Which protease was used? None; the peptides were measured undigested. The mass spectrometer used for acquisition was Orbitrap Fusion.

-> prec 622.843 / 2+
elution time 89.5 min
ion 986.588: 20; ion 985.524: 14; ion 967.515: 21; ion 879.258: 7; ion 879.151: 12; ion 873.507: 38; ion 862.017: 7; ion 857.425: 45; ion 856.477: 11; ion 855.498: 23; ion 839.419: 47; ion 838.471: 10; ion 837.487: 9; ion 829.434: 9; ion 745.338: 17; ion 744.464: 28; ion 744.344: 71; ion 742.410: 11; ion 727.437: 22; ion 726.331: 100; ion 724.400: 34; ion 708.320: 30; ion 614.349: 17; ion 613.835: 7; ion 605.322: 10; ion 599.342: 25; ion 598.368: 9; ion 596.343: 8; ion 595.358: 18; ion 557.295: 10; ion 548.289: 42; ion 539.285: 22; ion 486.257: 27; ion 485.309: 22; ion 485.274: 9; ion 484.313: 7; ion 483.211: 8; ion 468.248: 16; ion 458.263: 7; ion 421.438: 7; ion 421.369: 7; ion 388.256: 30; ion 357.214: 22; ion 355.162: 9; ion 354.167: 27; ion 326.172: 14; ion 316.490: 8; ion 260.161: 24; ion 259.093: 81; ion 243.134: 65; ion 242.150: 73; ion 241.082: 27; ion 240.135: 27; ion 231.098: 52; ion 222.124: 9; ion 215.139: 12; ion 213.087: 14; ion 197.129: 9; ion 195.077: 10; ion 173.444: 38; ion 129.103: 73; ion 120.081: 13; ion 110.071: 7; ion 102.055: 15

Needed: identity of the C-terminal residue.
L/I, that is, leucine or isoleucine.

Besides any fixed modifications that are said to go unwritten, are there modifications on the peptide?
No modifications to list.

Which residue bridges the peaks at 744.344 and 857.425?
Measured gap 113.081 versus residue mass 113.084: a match to leucine or isoleucine (L/I).

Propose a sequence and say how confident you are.
EEIEKDIKQL, 99%

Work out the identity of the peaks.
y2 260.16; y3 388.26; y6 744.46; y7 873.51; y8 986.59; b2 259.09; b6 744.34; b7 857.43; b8 985.52; b9^2+ 557.30; y2-H2O 242.15; y2-NH3 243.13; y4-NH3 484.31; y5-NH3 599.34; y6-NH3 727.44; y7-H2O 855.50; y7-NH3 856.48; b2-H2O 241.08; b3-H2O 354.17; b4-H2O 483.21; b6-H2O 726.33; b7-H2O 839.42; b8-H2O 967.52; b9-H2O^2+ 548.29; a1 102.06; a2 231.10; a7 829.43; precursor-H2O^2+ 613.84; int. KDI 357.21; int. DIKQ 485.27; int. KDIK 485.31; int. IEKD 486.26

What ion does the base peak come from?
The identity of the m/z 726.331 peak is b6-H2O: the first 6 residues (EEIEKD), charge 1+ after loss of water.